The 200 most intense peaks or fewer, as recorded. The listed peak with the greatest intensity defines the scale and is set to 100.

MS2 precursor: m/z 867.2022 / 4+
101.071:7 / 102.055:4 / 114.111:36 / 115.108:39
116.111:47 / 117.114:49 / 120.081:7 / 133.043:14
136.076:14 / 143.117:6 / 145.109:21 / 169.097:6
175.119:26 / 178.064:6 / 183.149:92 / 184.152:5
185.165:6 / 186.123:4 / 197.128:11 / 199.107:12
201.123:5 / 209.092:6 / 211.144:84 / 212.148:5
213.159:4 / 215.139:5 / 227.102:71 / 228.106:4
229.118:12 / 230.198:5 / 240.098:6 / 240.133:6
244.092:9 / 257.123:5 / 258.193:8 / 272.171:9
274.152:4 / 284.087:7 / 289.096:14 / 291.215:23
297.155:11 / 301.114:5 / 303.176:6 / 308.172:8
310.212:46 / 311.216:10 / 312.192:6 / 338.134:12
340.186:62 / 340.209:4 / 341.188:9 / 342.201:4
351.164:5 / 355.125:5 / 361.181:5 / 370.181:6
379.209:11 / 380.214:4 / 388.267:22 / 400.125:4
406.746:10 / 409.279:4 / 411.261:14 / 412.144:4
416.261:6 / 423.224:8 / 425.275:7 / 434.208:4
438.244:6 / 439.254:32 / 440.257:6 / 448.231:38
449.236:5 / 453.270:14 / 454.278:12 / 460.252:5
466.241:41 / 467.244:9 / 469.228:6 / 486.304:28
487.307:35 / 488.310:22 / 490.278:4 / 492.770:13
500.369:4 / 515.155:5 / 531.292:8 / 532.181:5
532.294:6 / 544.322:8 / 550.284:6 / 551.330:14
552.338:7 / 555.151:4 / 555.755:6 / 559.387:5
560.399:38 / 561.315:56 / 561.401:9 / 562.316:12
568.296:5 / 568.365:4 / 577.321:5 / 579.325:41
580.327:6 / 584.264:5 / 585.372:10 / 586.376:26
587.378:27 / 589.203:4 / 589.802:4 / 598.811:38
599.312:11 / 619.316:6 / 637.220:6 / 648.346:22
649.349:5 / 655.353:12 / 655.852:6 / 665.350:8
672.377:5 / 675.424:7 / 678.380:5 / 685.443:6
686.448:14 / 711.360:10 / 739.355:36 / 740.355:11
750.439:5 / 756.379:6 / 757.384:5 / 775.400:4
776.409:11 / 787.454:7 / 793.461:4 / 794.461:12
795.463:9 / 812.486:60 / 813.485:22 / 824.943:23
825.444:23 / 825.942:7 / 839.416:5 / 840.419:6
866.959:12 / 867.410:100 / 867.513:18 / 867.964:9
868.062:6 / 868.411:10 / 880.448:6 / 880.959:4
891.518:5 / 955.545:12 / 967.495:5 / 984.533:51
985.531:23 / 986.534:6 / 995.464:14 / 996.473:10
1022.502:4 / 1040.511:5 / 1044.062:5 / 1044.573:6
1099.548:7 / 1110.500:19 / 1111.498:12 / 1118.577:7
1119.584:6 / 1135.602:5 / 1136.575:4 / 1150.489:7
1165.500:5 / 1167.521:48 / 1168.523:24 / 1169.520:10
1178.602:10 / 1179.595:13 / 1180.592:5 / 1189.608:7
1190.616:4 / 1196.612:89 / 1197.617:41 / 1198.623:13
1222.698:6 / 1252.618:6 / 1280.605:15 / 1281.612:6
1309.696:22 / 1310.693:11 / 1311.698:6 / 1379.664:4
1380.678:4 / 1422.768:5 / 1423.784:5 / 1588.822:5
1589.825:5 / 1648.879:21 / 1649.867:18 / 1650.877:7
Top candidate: [iTRAQ4plex]-YASIC[Carbamidomethyl]QQN[Deamidated]GIVPIVEPEILPDGDHDLK[iTRAQ4plex]R
Assignment confidence: firm, 99%
Chemical formula: C147[13C]6H245N39[15N]2O48S
Calculated monoisotopic mass: 3464.7853 Da
Mass error: -1.6 ppm
Intensity explained: 68%
Bonds covered: 21 of 27
Precursor neutral mass: 3464.780 Da
Order taken from the database: P12-E15, G22-D23, L26-K27
Annotation:
101.07  Imm-Q
102.06  Imm-E
114.11  reporter
115.11  reporter
116.11  reporter
117.11  reporter
133.04  Imm-C(cam)
136.08  Imm-Y
145.11  whole tag
175.12  y1
183.15  int(PI-CO)
184.15  int(PI-CO) 13C
185.17  int(IV-CO)
197.13  int(VP)
199.11  int(EP-CO)
201.12  int(SI)
209.09  int(EP-H2O)
211.14  int(PI)
212.15  int(PI) 13C
213.16  int(IV)
227.10  int(EP)
228.11  int(EP) 13C
229.12  int(VE)
244.09  int(QN[Deamidated])
257.12  int(QQ)
289.10  int(C[Carbamidomethyl]Q)
301.11  int(QN[Deamidated]G)
308.17  b1
310.21  int(IVP)
311.22  int(IVP) 13C
340.19  int(PEI)
341.19  int(PEI) 13C
342.20  int(IVE)
379.21  b2
380.21  b2 13C
406.75  y5++
409.28  int(VPIV)
438.24  a3
439.25  int(PIVE)
440.26  int(PIVE) 13C
448.23  b3-H2O
449.24  b3-H2O 13C
453.27  int(PEIL)
466.24  b3
467.24  b3 13C
469.23  int(EPEI)
492.77  y7++
532.18  int(C[Carbamidomethyl]QQN[Deamidated])
550.28  y8++
551.33  a4
552.34  a4 13C
560.40  y3
561.32  b4-H2O
561.40  y3 13C
562.32  b4-H2O 13C
579.33  b4
580.33  b4 13C
589.80  y9-H2O++
598.81  y9++
599.31  y9++ 13C
637.22  int(PDGDHD)
655.35  y10++
655.85  y10++ 13C
665.35  int(PIVEPE)
675.42  y4
711.36  a5
739.36  b5
740.36  b5 13C
776.41  y12++
812.49  y5
813.49  y5 13C
824.94  y13++
825.44  y13++ 13C
825.94  y13++ 13C2
984.53  y7
985.53  y7 13C
986.53  y7 13C2
995.46  b7
996.47  b7 13C
1044.06  y17++
1044.57  y17++ 13C
1110.50  b8
1111.50  b8 13C
1150.49  b9-NH3
1167.52  b9
1168.52  b9 13C
1169.52  b9 13C2
1178.60  y9-H2O
1179.60  y9-NH3
1180.59  y9-NH3 13C
1196.61  y9
1197.62  y9 13C
1198.62  y9 13C2
1280.61  b10
1281.61  b10 13C
1309.70  y10
1310.69  y10 13C
1311.70  y10 13C2
1379.66  b11
1380.68  b11 13C
1422.77  y11
1648.88  y13

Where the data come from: This one is from Mus musculus. Recorded for this sample: material: sperm; itraq mix: Cmtm4 knockout and wild type. Protease for the digest: trypsin. Mass spectrometer: Q Exactive.